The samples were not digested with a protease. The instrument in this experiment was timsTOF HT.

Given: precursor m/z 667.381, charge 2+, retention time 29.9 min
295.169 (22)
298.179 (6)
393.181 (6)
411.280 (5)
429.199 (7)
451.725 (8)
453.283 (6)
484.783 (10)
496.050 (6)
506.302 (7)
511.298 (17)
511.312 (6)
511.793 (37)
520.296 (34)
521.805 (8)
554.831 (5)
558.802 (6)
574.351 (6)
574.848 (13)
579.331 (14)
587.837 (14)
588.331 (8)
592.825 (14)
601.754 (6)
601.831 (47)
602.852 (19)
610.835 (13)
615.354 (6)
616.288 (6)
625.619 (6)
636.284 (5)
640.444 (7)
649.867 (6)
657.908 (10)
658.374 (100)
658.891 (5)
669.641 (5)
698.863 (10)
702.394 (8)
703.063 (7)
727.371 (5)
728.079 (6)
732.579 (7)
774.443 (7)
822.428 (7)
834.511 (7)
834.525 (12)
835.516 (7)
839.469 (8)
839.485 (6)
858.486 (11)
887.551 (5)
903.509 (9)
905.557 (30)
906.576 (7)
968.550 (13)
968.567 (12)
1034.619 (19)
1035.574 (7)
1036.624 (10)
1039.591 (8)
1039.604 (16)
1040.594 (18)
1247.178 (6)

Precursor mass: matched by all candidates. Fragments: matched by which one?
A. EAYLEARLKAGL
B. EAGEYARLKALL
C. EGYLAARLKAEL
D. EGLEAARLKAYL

Selected: D, EGLEAARLKAYL. For the b and y ions, the match counts are 2 for A, 2 for B, 3 for C and 14 for D.

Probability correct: 0.99
Peak annotations:
- y2, 295.169
- b4, 429.199
- y8^2, 453.283
- b9^2, 484.783
- b10-18^2, 511.298
- b10-17^2, 511.793
- b10^2, 520.296
- y10^2, 574.351
- b11-18^2, 592.825
- b11^2, 601.831
- y11^2, 602.852
- p-18^2, 658.374
- b7, 727.371
- y7, 834.525
- y8, 905.557
- b9, 968.550
- y9, 1034.619
- b10, 1039.591